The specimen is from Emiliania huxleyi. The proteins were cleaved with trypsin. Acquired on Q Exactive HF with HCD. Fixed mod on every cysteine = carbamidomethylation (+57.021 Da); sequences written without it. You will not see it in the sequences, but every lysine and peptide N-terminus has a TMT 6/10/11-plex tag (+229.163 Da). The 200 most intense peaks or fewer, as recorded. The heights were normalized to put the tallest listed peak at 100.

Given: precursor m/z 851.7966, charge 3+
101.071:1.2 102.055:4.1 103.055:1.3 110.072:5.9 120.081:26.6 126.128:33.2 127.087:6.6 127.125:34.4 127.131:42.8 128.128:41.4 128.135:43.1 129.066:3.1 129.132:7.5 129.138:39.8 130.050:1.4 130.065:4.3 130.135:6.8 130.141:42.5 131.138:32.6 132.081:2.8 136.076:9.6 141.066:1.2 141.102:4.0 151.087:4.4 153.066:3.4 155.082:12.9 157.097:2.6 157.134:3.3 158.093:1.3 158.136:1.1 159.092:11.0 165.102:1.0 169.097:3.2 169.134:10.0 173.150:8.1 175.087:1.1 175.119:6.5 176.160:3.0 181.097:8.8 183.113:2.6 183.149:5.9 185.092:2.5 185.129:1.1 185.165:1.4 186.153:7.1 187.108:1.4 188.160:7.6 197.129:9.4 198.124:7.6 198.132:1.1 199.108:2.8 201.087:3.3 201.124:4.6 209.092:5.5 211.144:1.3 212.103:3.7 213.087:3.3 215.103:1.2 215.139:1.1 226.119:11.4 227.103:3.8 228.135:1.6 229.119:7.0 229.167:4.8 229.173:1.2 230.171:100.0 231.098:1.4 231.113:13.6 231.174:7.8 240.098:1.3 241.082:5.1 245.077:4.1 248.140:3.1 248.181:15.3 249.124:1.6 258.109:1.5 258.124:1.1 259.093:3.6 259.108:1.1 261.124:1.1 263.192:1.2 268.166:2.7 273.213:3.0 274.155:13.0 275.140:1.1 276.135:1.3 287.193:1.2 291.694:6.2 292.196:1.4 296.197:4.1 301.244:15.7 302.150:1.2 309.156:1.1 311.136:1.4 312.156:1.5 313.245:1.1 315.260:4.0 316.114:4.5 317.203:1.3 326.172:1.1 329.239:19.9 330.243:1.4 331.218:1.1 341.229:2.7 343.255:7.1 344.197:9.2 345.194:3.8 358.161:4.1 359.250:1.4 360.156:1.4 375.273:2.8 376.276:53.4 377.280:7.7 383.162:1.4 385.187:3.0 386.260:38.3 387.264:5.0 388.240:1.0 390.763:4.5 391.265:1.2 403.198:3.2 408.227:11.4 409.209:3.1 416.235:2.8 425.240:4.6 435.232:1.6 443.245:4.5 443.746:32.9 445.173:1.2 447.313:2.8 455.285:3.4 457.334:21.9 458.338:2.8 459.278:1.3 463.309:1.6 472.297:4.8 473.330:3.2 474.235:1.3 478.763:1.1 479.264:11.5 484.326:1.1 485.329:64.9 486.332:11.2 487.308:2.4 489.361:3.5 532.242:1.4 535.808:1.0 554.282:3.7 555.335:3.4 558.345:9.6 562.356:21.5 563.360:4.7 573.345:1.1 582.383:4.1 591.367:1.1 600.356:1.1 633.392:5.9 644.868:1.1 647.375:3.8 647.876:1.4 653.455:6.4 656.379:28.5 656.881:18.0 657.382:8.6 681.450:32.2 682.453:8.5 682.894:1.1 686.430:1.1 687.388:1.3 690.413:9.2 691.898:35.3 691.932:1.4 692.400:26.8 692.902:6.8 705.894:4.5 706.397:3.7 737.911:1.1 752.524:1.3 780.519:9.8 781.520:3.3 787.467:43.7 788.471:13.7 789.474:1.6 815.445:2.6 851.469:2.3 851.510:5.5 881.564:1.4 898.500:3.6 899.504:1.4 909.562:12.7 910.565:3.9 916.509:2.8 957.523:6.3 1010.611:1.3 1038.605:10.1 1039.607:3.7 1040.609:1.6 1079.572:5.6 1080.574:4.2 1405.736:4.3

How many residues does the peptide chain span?
19 residues.

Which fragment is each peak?
y1 +K 376.276
y2 +W 562.356
y3 +A 633.392
y3(2+) 317.203
y4 +G 690.413
y5 +P 787.467
y6 +E 916.509
y7 +Y 1079.572
b1 +V 329.239
b2 +G 386.260
b3 +V 485.329
b4 +P 582.383
b5 +V 681.450
b6 +V 780.519
b7 +E 909.562
b8 +E 1038.605
y1-NH3 359.250
y6-H2O 898.500
a1 301.244
a3 457.334
a5 653.455
a6 752.524
a7 881.564
a8 1010.611
int(GA-CO) 101.071
int(PG-CO) 127.087
int(GA) 129.066
int(PG) 155.082
int(GV) 157.097
int(VP-CO) 169.134
int(VP) 197.129
int(EP-CO) 199.108
int(VE-CO) 201.124
int(EP-H2O) 209.092
int(PGA) 226.119
int(EP) 227.103
int(VE) 229.119
int(EE-CO) 231.098
int(EE-H2O) 241.082
int(AW) 258.124
int(EE) 259.093
int(VPV) 296.197
int(VEE) 358.161
int(PVVE) 425.240
int(PVVEE) 554.282
immonium E 102.055
immonium F 120.081
immonium Y 136.076
immonium W 159.092
tag ion 230.171
tag reporter 126.128
tag reporter 127.125
tag reporter 127.131
tag reporter 128.128
tag reporter 128.135
tag reporter 129.132
tag reporter 129.138
tag reporter 130.135
tag reporter 130.141
tag reporter 131.138
int(VP) M+1 198.132
tag ion M+1 231.174
b1 M+1 330.243
y1 M+1 377.280
b2 M+1 387.264
a3 M+1 458.338
b3 M+1 486.332
y2 M+1 563.360
b5 M+1 682.453
b6 M+1 781.520
y5 M+1 788.471
y5 M+2 789.474
y6-H2O M+1 899.504
b7 M+1 910.565
b8 M+1 1039.607
b8 M+2 1040.609
y7 M+1 1080.574

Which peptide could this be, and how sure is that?
VGVPVVEEFM(ox)AAYEPGAWK
Confidence: 90%

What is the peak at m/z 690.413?
What appears at m/z 690.413 is y4, namely the last 4 residues (GAWK), charge 1+.

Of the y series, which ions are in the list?
y1, y2, y3, y4, y5, y6 and y7.

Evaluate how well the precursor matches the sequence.
Referenced to the computed m/z of 851.7870, the error is +11.3 ppm.

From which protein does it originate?
Ferredoxin-sulfite reductase (SIR1, R1BJR7), residues 667 to 685; number of other genes with the same peptide: 2.